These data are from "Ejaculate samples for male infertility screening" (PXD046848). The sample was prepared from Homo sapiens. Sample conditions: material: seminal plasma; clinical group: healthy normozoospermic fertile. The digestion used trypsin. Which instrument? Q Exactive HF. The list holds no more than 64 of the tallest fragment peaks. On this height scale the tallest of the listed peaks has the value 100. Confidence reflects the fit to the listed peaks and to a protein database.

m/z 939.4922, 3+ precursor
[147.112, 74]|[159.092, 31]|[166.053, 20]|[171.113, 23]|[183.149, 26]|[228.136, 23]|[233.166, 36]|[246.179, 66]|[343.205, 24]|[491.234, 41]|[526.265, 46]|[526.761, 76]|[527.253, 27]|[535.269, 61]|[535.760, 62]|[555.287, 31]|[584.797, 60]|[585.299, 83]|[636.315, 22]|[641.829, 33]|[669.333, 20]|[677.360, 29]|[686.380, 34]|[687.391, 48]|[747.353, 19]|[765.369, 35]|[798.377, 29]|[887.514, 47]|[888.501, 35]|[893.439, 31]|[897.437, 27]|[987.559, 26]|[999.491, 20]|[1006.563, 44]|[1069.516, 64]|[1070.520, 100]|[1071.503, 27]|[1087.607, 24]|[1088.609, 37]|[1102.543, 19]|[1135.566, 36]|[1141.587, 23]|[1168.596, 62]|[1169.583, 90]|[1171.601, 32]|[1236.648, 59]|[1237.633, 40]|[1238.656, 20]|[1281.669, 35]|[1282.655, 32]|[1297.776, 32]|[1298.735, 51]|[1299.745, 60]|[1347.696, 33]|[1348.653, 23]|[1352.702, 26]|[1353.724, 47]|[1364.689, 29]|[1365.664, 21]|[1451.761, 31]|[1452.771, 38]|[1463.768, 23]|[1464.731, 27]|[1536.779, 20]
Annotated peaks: no assignments
Suggested sequence: none found
Neutral mass: 2815.455 Da